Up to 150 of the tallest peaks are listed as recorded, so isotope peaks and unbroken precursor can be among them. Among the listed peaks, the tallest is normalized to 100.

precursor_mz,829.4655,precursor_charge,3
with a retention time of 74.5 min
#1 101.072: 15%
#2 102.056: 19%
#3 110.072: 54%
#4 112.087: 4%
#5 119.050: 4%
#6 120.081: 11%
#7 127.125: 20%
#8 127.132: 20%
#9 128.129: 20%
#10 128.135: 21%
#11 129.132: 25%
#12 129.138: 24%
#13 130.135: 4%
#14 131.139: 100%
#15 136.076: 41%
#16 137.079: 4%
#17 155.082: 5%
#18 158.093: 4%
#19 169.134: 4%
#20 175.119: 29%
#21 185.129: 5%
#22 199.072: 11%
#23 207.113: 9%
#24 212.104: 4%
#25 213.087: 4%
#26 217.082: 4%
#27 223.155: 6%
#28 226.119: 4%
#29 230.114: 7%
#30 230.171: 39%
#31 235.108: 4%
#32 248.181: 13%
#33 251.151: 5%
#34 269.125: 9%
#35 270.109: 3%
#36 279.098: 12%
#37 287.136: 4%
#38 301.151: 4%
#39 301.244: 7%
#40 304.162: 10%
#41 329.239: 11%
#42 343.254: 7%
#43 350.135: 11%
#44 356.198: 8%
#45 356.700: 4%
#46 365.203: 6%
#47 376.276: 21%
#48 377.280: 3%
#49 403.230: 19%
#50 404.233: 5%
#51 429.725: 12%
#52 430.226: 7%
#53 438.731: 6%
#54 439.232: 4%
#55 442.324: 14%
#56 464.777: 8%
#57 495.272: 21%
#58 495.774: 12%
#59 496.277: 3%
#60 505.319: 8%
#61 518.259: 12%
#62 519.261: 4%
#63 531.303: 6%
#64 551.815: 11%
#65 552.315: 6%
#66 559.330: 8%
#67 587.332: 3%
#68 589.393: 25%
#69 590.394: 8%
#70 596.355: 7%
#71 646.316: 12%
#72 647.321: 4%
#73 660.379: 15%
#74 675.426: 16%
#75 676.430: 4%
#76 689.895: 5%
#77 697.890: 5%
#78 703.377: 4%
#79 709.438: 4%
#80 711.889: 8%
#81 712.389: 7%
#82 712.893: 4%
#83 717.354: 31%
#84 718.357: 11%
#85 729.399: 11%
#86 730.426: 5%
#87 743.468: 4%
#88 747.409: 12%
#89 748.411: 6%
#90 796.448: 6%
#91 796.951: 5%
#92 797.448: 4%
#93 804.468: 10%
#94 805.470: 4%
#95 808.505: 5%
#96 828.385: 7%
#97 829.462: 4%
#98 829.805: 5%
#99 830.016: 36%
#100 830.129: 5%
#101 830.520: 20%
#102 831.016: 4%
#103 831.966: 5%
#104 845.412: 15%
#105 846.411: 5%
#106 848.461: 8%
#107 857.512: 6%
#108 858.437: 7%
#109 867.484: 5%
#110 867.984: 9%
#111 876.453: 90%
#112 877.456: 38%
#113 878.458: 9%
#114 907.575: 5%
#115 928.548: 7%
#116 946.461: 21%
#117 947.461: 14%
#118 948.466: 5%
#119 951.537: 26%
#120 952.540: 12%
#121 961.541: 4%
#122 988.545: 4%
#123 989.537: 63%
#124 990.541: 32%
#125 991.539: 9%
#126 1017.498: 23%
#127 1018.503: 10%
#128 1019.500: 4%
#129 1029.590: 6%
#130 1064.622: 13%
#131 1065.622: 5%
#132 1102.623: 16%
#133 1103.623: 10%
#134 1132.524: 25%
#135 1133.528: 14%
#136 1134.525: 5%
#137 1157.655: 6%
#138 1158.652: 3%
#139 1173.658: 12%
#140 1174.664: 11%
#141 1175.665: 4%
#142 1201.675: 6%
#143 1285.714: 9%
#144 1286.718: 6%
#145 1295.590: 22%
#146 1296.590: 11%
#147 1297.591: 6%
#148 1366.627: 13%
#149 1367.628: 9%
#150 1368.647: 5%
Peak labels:
376.276,y1
505.319,y2
675.426,y4
804.468,y5
951.537,y6
1064.622,y7
1201.675,y8
729.399,y10 2+
329.239,b1
442.324,b2
589.393,b3
743.468,b5
857.512,b6
928.548,b7
1029.590,b8
1157.655,b9
1285.714,b10
711.889,b11 2+
703.377,b11-NH3 2+
301.244,a1
829.462,parent 3+
269.125,internal-PGN
287.136,internal-NAT
301.151,internal-ATQ
101.072,imm(Q)
102.056,imm(E)
110.072,imm(H)
120.081,imm(F)
230.171,cleaved tag
127.125,tag reporter
127.132,tag reporter
128.129,tag reporter
128.135,tag reporter
129.132,tag reporter
129.138,tag reporter
130.135,tag reporter
131.139,tag reporter
377.280,y1 iso1
590.394,b3 iso1
676.430,y4 iso1
712.389,b11 2+ iso1
712.893,b11 2+ iso2
805.470,y5 iso1
952.540,y6 iso1
1065.622,y7 iso1
1158.652,b9 iso1
1286.718,b10 iso1
Interpretation: [+229.1629]-VLFPGNATQQHIFEGLEK[+229.1629]
Confidence: confident
Mods: a TMT 6/10/11-plex tag on the N-terminus and a TMT 6/10/11-plex tag on K18
Formula: C109[13C]8H182N26[15N]2O31
Calculated mass: 2485.3735 Da
Precursor mass error: +0.5 ppm
Explained intensity: 37%
Bonds covered: 15 of 17
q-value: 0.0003

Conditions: Sample species: Oreochromis niloticus niloticus. Nile tilapia were infected with a virulent Streptococcus agalactiae strain (HN016) or its attenuated passage-derived strain (YM001), alongside uninfected controls, to study how the pathogen causes acute meningitis. Host tissues were analysed by TMT-labelled quantitative proteomics with high-pH peptide fractionation. The proteins were cleaved with trypsin. The peptide ions were fragmented by HCD; the mass spectrometer was Q Exactive.